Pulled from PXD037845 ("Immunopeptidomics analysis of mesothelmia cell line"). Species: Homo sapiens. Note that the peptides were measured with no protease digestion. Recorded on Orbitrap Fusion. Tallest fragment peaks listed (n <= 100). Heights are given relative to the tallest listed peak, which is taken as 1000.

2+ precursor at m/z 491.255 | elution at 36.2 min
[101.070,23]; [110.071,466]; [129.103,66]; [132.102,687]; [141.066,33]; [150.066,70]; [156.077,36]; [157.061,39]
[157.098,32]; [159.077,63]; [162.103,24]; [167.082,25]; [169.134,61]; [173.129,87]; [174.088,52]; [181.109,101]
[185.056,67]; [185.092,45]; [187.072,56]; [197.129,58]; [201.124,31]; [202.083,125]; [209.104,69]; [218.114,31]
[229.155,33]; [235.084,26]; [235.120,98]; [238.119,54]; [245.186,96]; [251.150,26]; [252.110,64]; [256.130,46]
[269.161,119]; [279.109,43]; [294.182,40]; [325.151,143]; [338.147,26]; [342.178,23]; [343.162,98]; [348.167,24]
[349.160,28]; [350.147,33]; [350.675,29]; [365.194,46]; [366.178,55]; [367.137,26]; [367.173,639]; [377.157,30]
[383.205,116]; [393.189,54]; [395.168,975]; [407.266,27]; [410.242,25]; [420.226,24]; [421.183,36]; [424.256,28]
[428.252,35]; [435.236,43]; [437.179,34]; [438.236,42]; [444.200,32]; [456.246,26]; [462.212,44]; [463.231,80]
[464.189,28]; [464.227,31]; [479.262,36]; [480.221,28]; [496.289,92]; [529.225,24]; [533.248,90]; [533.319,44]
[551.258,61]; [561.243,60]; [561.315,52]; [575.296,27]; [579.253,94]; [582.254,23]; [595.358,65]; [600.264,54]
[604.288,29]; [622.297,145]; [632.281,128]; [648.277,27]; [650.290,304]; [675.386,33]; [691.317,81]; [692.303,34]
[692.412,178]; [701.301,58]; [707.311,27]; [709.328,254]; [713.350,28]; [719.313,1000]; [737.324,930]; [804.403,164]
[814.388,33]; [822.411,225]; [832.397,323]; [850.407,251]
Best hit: GEAHPSASLI
Certainty: 99%
Formula: C42H68N12O15
Calculated monoisotopic mass: 980.4927 Da
Matched intensity: 70%
Source protein: Transmembrane protein 209 (TMEM209, Q96SK2)
Position in protein: 4-13
Species: Homo sapiens
Order taken from the database: G1-E2, A3-H4, P5-S6
Interpreted peaks: [(132.102, "y1"), (245.186, "y2"), (187.072, "b2"), (395.168, "b4"), (579.253, "b6"), (650.290, "b7"), (737.324, "b8"), (850.407, "b9"), (377.157, "b4-H2O"), (561.243, "b6-H2O"), (632.281, "b7-H2O"), (719.313, "b8-H2O"), (832.397, "b9-H2O"), (159.077, "a2"), (367.173, "a4"), (551.258, "a6"), (622.297, "a7"), (709.328, "a8"), (822.411, "a9"), (157.098, "internal PS-CO"), (167.082, "internal PS-H2O"), (173.129, "internal SL-CO"), (181.109, "internal AH-CO"), (185.092, "internal PS"), (201.124, "internal SL"), (209.104, "internal AH"), (235.120, "internal HP"), (238.119, "internal PSA-H2O"), (256.130, "internal PSA"), (338.147, "internal EAH"), (343.162, "internal PSAS"), (393.189, "internal AHPS"), (456.246, "internal PSASL"), (110.071, "imm. H")]